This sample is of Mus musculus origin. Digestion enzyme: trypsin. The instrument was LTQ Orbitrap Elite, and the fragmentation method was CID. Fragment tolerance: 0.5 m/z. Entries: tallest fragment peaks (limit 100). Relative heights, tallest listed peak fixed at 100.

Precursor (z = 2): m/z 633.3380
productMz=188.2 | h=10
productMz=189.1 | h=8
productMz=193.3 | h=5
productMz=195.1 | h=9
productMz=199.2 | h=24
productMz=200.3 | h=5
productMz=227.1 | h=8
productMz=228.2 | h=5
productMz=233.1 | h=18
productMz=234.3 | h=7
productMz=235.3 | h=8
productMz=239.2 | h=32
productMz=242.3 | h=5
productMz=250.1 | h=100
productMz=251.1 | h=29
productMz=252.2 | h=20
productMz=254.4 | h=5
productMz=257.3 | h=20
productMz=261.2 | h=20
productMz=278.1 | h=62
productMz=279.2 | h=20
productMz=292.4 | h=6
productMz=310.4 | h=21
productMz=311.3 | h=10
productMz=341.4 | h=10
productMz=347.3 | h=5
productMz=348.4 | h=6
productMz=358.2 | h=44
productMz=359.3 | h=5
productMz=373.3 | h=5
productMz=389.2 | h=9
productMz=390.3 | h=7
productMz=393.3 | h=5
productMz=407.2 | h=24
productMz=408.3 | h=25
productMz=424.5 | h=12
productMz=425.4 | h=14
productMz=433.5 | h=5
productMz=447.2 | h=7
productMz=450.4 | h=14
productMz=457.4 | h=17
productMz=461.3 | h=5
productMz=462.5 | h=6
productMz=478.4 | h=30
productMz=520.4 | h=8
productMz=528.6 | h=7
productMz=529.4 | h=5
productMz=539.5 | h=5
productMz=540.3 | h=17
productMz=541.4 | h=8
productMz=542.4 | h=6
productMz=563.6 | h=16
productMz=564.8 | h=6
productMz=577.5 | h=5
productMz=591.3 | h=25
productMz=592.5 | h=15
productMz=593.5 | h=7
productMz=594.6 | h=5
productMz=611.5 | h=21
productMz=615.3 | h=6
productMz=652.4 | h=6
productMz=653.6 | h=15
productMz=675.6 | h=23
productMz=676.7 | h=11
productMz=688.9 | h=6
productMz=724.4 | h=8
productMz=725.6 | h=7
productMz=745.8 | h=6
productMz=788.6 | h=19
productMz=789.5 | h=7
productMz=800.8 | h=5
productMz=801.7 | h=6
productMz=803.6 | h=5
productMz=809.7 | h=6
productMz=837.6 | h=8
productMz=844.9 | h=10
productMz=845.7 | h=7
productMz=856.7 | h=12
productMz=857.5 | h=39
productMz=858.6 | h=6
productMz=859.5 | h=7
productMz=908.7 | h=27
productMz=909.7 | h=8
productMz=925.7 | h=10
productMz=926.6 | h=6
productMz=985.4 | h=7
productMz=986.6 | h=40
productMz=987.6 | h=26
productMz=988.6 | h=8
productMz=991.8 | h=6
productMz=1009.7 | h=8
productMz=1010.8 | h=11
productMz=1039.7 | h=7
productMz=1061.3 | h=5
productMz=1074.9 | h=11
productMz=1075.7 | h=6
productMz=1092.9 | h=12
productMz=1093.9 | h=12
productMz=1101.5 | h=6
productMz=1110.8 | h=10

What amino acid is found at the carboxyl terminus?
That is histidine (H).

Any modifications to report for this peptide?
Yes, the peptide bears oxidation on M6.

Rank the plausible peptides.
ILNHIM[Oxidation]AVTTH, 0.99

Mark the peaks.
a(2) (199.2), y(2)-H2O (239.2), y(2) (257.3), b(3) (341.4), y(3) (358.2), y(3) iso1 (359.3), a(4) (450.4), y(4) (457.4), b(4)-NH3 (461.3), b(4) (478.4), y(9)++ (520.4), b(5) (591.3), y(6) (675.6), y(6) iso1 (676.7), y(7) (788.6), y(7) iso1 (789.5), b(7) (809.7), b(8) (908.7), b(8) iso1 (909.7), y(8) (925.7), y(8) iso1 (926.6), b(9)-H2O (991.8), b(9) (1009.7), y(9) (1039.7), b(10) (1110.8)

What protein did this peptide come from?
NADH dehydrogenase [ubiquinone] iron-sulfur protein 2, mitochondrial (Ndufs2, Q91WD5), residues 180 to 190.

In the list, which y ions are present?
y2, y3, y4, y6, y7, y8 and y9.

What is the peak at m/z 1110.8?
m/z 1110.8 is b(10): the first 10 residues (ILNHIMAVTT), charge 1+.